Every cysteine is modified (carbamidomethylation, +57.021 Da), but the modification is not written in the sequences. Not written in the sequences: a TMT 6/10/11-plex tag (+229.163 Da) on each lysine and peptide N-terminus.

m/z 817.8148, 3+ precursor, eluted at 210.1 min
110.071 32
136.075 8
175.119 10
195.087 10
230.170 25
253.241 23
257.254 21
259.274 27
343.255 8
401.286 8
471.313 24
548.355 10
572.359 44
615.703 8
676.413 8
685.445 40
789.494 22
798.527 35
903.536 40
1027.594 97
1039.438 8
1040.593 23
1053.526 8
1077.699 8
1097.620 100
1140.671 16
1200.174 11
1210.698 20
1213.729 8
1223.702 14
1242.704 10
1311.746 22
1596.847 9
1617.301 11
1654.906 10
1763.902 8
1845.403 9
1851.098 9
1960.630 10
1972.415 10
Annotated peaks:
m/z 110.071: immonium H
m/z 175.119: y1
m/z 195.087: int. GH
m/z 230.170: tag ion
m/z 343.255: b1
m/z 401.286: y3
m/z 471.313: b2
m/z 548.355: y4
m/z 572.359: b3
m/z 676.413: y5
m/z 685.445: b4
m/z 789.494: y6
m/z 798.527: b5
m/z 903.536: y7
m/z 1027.594: b8
m/z 1040.593: y8
m/z 1097.620: y9
m/z 1140.671: b9
m/z 1210.698: y10
m/z 1223.702: b10-H2O
m/z 1311.746: y11
Top hit: LQTILGGDLTIGHNLQFLIR (99%)
Modifications: only the fixed ones | Precursor error: +0.6 ppm | Protein match: 26S proteasome regulatory subunit N2 (MGAL_10B036886, A0A8B6FQD5) | Species: Mytilus galloprovincialis | Stretches of unproven order: G6-D8

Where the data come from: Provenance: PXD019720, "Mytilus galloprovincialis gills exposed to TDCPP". Derived from Mytilus galloprovincialis. Sample conditions: run type: fraction series; material: gills; mixed conditions: control, solvent control (acetone) and TDCPP 10 µg/L at 7 and 28 days; extract: high pH reversed-phase peptide fraction; fraction: fraction 8. The protease used was trypsin. MS instrument: LTQ Orbitrap Elite.